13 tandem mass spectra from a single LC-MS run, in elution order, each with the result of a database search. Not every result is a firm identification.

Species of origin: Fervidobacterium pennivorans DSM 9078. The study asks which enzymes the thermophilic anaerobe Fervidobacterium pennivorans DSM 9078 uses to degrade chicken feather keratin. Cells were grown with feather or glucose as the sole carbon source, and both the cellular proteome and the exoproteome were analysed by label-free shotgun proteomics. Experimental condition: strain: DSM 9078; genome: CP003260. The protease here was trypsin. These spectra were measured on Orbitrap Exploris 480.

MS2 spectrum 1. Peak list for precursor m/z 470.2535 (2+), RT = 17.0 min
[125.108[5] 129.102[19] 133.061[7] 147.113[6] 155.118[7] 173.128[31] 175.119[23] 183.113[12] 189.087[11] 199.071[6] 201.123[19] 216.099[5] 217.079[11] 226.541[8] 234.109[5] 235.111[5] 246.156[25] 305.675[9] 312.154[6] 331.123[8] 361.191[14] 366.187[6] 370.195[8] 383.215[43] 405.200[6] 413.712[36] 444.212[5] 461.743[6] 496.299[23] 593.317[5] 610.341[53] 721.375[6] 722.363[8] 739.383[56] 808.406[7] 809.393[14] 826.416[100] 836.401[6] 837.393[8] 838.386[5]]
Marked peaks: y1 = 175.119 | y2 = 246.156 | y3 = 383.215 | y4 = 496.299 | y5 = 610.341 | y5^2 = 305.675 | y6 = 739.383 | y6^2 = 370.195 | y7 = 826.416 | y7^2 = 413.712 | b2 = 201.123 | b4 = 444.212 | y3-NH3 = 366.187 | y5-NH3 = 593.317 | y6-H2O = 721.375 | y6-NH3 = 722.363 | y6-H2O^2 = 361.191 | y7-H2O = 808.406 | y7-NH3 = 809.393 | y7-NH3^2 = 405.200 | b2-H2O = 183.113 | b3-H2O = 312.154 | a2 = 173.128 | parent-NH3^2 = 461.743 | int SEN = 331.123
Likeliest peptide: LSENLHAR - very strong, 99%
Theoretical neutral mass: 938.4934 Da; Explained intensity: 82%; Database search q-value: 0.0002; From protein: Dinitrogenase iron-molybdenum cofactor biosynthesis domain-containing protein (Ferpe_1872, H9UEH8); Observed mass: 938.492 Da; Order not fixed by the main ion series: none

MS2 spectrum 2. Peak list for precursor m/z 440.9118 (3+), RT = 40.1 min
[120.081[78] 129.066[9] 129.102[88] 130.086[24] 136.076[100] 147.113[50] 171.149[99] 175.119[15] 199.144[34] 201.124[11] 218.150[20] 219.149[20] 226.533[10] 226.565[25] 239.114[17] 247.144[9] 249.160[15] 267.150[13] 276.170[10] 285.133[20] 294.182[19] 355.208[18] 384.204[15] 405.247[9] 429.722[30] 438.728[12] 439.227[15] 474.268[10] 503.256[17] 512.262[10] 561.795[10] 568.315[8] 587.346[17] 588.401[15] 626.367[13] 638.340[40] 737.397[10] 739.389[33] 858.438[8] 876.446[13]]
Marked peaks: y1 = 147.113 | y2 = 218.150 | y3 = 355.208 | y5 = 638.340 | y6 = 739.389 | y7 = 876.446 | y7^2 = 438.728 | y8^2 = 512.262 | y9^2 = 561.795 | b2 = 199.144 | y1-H2O = 129.102 | y1-NH3 = 130.086 | y2-NH3 = 201.124 | y7-H2O = 858.438 | y7-H2O^2 = 429.722 | y8-H2O^2 = 503.256 | a2 = 171.149 | int VF-CO = 219.149 | int HT = 239.114 | int VF = 247.144 | int FH = 285.133 | int VFH = 384.204 | imm(F) = 120.081
Likeliest peptide: VVVFHTPWHAK - very strong, 99%
Theoretical neutral mass: 1319.7139 Da; Explained intensity: 68%; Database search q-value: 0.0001; From protein: Metallo-beta-lactamase domain-containing protein 1 (Ferpe_0464, H9UAR0); Observed mass: 1319.714 Da; Order not fixed by the main ion series: P7-W8

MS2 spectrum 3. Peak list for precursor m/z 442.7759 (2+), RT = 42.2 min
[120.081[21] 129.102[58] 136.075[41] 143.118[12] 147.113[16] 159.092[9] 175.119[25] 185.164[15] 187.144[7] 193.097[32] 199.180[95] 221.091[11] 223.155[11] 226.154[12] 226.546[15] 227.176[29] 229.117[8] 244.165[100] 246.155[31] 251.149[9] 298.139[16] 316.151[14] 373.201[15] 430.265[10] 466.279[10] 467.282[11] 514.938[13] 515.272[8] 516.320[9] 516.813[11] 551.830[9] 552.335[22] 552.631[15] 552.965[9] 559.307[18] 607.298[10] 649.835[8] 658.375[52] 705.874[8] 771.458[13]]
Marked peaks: y1 = 147.113 | y2 = 244.165 | y4 = 430.265 | y5 = 559.307 | y6 = 658.375 | y7 = 771.458 | b2 = 227.176 | y1-H2O = 129.102 | y2-H2O = 226.154 | a2 = 199.180 | int VES-H2O = 298.139 | int VES = 316.151
Likeliest peptide: LLVESVPK - very strong, 99%
Theoretical neutral mass: 883.5379 Da; Explained intensity: 52%; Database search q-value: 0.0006; From protein: ATPase component of various ABC-type transport systems with duplicated ATPase domain (Ferpe_0405, H9UAK2); Observed mass: 883.537 Da; Order not fixed by the main ion series: S5-V6

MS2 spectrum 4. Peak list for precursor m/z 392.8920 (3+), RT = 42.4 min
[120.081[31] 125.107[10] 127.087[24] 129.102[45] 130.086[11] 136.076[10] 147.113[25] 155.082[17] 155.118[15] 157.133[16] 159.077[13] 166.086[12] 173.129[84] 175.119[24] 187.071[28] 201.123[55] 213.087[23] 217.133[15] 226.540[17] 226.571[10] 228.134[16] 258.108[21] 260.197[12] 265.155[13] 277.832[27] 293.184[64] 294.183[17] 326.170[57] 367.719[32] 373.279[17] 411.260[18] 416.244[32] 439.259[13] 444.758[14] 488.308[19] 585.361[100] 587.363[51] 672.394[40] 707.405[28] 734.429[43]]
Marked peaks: y1 = 147.113 | y2 = 294.183 | y6 = 707.405 | y1-NH3 = 130.086 | a2 = 129.102 | imm(F) = 120.081
Likeliest peptide: VGEALGEVKFK - strong, 90%
Theoretical neutral mass: 1175.6550 Da; Explained intensity: 14%; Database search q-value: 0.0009; From protein: Zn-dependent protease-like protein (Ferpe_1909, H9UEL5); Observed mass: 1175.654 Da; Order not fixed by the main ion series: V1-L5, G6-K9
Probably co-isolated: LSPDLIK (2+), giving b2 = 201.123 | y2 = 260.197 | y3 = 373.279 | y4 = 488.308 | y5 = 585.361 | y6 = 672.394

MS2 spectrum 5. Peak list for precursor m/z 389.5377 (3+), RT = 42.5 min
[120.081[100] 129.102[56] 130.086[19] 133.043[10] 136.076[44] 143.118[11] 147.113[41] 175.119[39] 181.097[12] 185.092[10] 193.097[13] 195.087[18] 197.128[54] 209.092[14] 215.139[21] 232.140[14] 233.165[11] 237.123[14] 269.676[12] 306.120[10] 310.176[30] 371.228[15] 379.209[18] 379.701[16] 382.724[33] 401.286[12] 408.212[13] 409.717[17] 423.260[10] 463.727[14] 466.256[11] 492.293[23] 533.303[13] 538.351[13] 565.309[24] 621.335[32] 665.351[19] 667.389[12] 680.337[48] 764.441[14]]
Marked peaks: y1 = 175.119 | y3 = 401.286 | y4 = 538.351 | y4^2 = 269.676 | y5 = 667.389 | y6 = 764.441 | y6^2 = 382.724 | a1 = 133.043
Likeliest peptide: C[Carbamidomethyl]EIPEHLLR - very strong, 99%
Theoretical neutral mass: 1165.5914 Da; Explained intensity: 16%; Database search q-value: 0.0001; From protein: Probable glycine dehydrogenase (decarboxylating) subunit 2 (gcvPB, H9UCE6); Observed mass: 1165.591 Da; Order not fixed by the main ion series: C1-I3

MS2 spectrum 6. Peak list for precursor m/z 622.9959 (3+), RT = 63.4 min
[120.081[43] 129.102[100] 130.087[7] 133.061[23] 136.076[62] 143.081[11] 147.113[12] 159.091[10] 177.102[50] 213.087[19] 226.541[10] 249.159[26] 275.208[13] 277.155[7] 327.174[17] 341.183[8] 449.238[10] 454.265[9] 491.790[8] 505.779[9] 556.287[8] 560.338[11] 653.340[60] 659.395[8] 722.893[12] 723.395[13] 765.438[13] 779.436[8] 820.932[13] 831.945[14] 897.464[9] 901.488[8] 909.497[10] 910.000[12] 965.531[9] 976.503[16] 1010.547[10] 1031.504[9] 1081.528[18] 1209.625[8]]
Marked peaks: y4 = 556.287 | y5 = 653.340 | y5^2 = 327.174 | y9 = 1081.528 | y10 = 1209.625 | y14^2 = 831.945 | a2 = 177.102 | int PDK = 341.183 | int PDKL = 454.265 | imm(F) = 120.081 | imm(Y) = 136.076
Likeliest peptide: GFPDKLKGEEIPYFAR - strong, 90%
Theoretical neutral mass: 1865.9676 Da; Explained intensity: 41%; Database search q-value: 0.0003; From protein: HD-GYP domain-containing protein (Ferpe_0945, H9UC12); Observed mass: 1865.966 Da; Order not fixed by the main ion series: G1-F2, P3-L6, G8-I11, Y13-R16

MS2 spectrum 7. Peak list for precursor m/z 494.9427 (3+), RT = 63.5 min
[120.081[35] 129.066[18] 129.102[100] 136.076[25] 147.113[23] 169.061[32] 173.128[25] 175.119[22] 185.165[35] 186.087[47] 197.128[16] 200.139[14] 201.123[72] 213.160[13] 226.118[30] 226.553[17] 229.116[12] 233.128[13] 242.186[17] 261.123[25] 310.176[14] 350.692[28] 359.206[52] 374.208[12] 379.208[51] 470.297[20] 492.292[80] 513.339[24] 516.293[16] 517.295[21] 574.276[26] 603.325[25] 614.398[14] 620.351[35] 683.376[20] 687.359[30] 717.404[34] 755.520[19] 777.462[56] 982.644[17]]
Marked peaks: y2 = 310.176 | y5 = 683.376 | b5 = 574.276 | b6 = 687.359 | imm(Y) = 136.076
Likeliest peptide: ARQM[Oxidation]ALLPYLKY - strong, 90%
Theoretical neutral mass: 1481.8065 Da; Explained intensity: 10%; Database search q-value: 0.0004; From protein: Small ribosomal subunit protein bS18 (rpsR, H9UA38); Observed mass: 1481.806 Da; Order not fixed by the main ion series: A1-A5, P8-L10, K11-Y12

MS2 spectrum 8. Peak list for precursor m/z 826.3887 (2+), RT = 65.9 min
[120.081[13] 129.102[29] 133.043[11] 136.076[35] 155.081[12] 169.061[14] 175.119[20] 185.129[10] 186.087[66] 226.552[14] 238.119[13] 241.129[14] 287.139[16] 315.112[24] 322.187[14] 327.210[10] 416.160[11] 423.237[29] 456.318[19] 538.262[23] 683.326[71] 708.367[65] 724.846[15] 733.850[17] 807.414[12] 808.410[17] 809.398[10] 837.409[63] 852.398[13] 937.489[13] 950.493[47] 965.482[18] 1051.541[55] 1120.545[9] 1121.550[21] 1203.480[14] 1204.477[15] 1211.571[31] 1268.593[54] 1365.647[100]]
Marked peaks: y1 = 175.119 | y3 = 423.237 | y4 = 538.262 | y6 = 708.367 | y7 = 837.409 | y8 = 950.493 | y9 = 1051.541 | y10 = 1211.571 | y11 = 1268.593 | y12 = 1365.647 | y12^2 = 683.326 | y13^2 = 733.850 | b2 = 186.087 | y13-H2O^2 = 724.846 | b2-NH3 = 169.061 | int PG = 155.081 | int PGC[Carbamidomethyl] = 315.112 | int TPGC[Carbamidomethyl] = 416.160 | imm(F) = 120.081 | imm(C(cam)) = 133.043
Likeliest peptide: ANTPGC[Carbamidomethyl]TLEGIDFTR - very strong, 99%
Theoretical neutral mass: 1650.7672 Da; Explained intensity: 70%; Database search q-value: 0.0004; From protein: Peroxiredoxin (Ferpe_0299, H9UA97); Observed mass: 1650.763 Da; Order not fixed by the main ion series: A1-N2, G10-I11, F13-T14

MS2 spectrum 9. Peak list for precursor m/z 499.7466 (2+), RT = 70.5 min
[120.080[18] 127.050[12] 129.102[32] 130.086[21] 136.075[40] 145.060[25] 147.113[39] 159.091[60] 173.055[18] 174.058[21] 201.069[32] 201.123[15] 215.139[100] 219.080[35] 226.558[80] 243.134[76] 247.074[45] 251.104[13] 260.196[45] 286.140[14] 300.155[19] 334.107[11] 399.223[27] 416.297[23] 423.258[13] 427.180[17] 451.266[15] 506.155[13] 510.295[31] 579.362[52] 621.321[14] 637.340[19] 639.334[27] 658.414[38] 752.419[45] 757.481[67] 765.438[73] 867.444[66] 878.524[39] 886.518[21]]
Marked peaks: y1 = 147.113 | y2 = 260.196 | y3 = 423.258 | y4 = 510.295 | y5 = 639.334 | y6 = 752.419 | y7 = 867.444 | b2 = 247.074 | y1-H2O = 129.102 | y1-NH3 = 130.086 | y5-H2O = 621.321 | a2 = 219.080 | imm(Y) = 136.075
Likeliest peptide: MDLESYLK - very strong, 99%
Theoretical neutral mass: 997.4790 Da; Explained intensity: 33%; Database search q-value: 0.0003; From protein: Deoxycytidylate deaminase (Ferpe_1138, H9UCJ6); Observed mass: 997.479 Da; Order not fixed by the main ion series: none
Probably co-isolated: DGGM[Oxidation]EIIWYLRK (3+), giving b2 = 173.055 | y3 = 416.297 | b5 = 506.155 | y4 = 579.362 | y5 = 765.438 | y6 = 878.524

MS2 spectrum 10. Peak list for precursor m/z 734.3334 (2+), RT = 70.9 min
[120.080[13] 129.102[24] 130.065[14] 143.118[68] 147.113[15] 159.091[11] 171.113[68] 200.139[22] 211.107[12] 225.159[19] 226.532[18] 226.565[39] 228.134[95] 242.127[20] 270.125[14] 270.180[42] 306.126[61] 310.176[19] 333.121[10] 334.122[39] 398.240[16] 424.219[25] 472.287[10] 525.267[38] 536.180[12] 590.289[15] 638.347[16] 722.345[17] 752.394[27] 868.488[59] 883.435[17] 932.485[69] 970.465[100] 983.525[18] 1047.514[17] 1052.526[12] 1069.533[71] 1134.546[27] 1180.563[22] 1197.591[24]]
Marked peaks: y6 = 722.345 | y8 = 932.485 | y9 = 1047.514 | y10 = 1134.546 | b2 = 334.122 | b4 = 536.180 | y4-CH4SO = 472.287 | y8-CH4SO = 868.488 | b2-CH4SO = 270.125 | a2 = 306.126 | imm(W) = 159.091
Likeliest peptide: M[Oxidation]WSDPIADM[Oxidation]LTR - strong, 90%
Theoretical neutral mass: 1466.6534 Da; Explained intensity: 27%; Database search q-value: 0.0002; From protein: Small ribosomal subunit protein uS8 (rpsH, H9UD83); Observed mass: 1466.652 Da; Order not fixed by the main ion series: M1-W2, P5-I6, A7-R12
Probably co-isolated: GIVQVSMNLTNYK (2+), giving y1 = 147.113 | b2 = 171.113 | b3 = 270.180 | y2 = 310.176 | b4 = 398.240 | y3 = 424.219 | y4 = 525.267 | y5 = 638.347 | y6 = 752.394 | y7 = 883.435 | y8 = 970.465 | y9 = 1069.533 | y10 = 1197.591

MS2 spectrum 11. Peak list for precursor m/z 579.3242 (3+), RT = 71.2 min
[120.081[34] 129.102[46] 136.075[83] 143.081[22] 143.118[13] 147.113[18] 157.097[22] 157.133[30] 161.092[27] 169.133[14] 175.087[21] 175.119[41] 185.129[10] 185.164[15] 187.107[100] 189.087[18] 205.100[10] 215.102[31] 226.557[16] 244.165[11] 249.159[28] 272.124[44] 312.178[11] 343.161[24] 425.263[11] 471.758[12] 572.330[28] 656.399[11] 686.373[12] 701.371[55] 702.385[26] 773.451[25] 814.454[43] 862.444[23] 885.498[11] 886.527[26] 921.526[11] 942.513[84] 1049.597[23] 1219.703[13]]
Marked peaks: y1 = 147.113 | y7 = 773.451 | y8 = 886.527 | y9 = 1049.597 | y11 = 1219.703 | b2 = 189.087 | y1-H2O = 129.102 | a2 = 161.092 | imm(Y) = 136.075
Likeliest peptide: STGTGLGLYIANEIAKK - strong, 90%
Theoretical neutral mass: 1734.9516 Da; Explained intensity: 25%; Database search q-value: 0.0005; From protein: histidine kinase (Ferpe_0987, H9UC54); Observed mass: 1734.951 Da; Order not fixed by the main ion series: S1-T2, G3-L6, G7-L8, A11-K16

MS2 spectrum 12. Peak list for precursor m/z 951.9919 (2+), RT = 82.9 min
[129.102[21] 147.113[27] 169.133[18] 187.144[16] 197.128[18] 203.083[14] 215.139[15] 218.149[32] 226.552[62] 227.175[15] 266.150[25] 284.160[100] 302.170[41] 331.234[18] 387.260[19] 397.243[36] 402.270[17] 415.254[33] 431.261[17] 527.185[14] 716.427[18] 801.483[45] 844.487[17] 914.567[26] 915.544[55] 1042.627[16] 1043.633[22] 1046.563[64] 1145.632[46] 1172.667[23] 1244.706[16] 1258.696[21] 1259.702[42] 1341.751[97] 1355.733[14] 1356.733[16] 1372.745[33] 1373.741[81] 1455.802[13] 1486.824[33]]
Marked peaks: y1 = 147.113 | y4 = 431.261 | y7 = 716.427 | y8 = 844.487 | y10 = 1046.563 | y11 = 1145.632 | y12 = 1244.706 | y13 = 1341.751 | y14 = 1455.802 | b2 = 203.083 | y1-H2O = 129.102
Likeliest peptide: AMGSTNPVVMAQATINGIK - very strong, 99%
Theoretical neutral mass: 1901.9703 Da; Explained intensity: 28%; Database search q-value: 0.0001; From protein: Small ribosomal subunit protein uS5 (rpsE, H9UD80); Observed mass: 1901.969 Da; Order not fixed by the main ion series: A1-M2, G3-T5, M10-A11, A13-I15, N16-I18

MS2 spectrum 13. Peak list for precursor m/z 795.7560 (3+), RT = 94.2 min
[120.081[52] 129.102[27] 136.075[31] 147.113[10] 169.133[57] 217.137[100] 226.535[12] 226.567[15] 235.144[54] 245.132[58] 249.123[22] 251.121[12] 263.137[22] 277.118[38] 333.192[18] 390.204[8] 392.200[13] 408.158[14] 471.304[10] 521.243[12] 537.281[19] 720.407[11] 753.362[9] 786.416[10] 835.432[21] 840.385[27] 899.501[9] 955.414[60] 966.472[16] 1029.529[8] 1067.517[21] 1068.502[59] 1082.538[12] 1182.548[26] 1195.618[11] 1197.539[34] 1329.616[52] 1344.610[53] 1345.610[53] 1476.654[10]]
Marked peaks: y1 = 147.113 | y9 = 1082.538 | y10 = 1195.618 | y1-H2O = 129.102 | imm(F) = 120.081 | imm(Y) = 136.075
Likeliest peptide: KLYGESVVNSLIEEFKVDTSK - weak, 60%
Observed mass: 2384.246 Da
Probably co-isolated: IMFEIDSSEGFWK (2+), giving b2 = 245.132 | y2 = 333.192 | b3 = 392.200 | b4 = 521.243 | y4 = 537.281 | y6 = 753.362 | y7 = 840.385 | y8 = 955.414 | y9 = 1068.502 | y10 = 1197.539 | y11 = 1344.610